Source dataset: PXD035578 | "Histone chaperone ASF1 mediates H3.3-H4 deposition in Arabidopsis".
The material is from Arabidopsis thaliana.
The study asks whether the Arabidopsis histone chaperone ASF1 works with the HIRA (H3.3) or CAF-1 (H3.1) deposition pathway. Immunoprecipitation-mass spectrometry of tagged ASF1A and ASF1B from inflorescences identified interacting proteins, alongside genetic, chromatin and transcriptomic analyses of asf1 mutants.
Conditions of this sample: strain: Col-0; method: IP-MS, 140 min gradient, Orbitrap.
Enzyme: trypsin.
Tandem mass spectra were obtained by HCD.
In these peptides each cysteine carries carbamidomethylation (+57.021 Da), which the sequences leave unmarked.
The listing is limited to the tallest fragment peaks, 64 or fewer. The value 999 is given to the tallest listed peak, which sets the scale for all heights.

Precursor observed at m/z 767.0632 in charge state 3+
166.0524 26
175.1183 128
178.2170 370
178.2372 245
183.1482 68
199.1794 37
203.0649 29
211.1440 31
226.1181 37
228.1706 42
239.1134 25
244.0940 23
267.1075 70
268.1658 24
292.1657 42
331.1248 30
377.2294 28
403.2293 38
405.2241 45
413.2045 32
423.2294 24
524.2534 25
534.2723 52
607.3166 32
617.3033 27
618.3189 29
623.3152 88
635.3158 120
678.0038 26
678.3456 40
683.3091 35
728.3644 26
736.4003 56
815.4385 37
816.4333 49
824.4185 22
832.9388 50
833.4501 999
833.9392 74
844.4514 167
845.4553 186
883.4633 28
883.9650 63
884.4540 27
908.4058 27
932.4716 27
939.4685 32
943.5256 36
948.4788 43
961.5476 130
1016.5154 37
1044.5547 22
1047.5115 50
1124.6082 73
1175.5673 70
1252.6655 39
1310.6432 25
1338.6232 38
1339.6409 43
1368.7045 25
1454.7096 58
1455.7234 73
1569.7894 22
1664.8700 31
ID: GPLHETPISDQYKPLGYLDR
Confidence in the match: 0.99
Modified residues: none | Molecular formula: C104H159N27O32 | Theoretical neutral mass: 2298.1644 Da | Precursor error: +1.4 ppm | Matched intensity: 69% | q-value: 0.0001 | Residues whose order the peaks leave open: G1-L3, P7-I8, G16-Y17, L18-D19
Peak labels: y1 = 175.1183, int PL-CO = 183.1482, int SD = 203.0649, int PL = 211.1440, int HE-CO = 239.1134, int DQ = 244.0940, int HE = 267.1075, b3 = 268.1658, int YK = 292.1657, int SDQ = 331.1248, a4 = 377.2294, y3 = 403.2293, b4 = 405.2241, int PISD = 413.2045, b8^2 = 423.2294, b10^2 = 524.2534, b5 = 534.2723, a6 = 607.3166, b6-H2O = 617.3033, y10-NH3^2 = 618.3189, y5 = 623.3152, b6 = 635.3158, y6 = 736.4003, y7-H2O = 815.4385, y7-NH3 = 816.4333, y14-NH3^2 = 824.4185, y14^2 = 832.9388, y7 = 833.4501, b8 = 845.4553, y15^2 = 883.4633, b9 = 932.4716, y16-NH3^2 = 939.4685, y8-H2O = 943.5256, y8 = 961.5476, y17^2 = 1016.5154, b10 = 1047.5115, y9 = 1124.6082, b11 = 1175.5673, y10 = 1252.6655, a12 = 1310.6432, b12 = 1338.6232, y12 = 1454.7096, y12 13C = 1455.7234, y14 = 1664.8700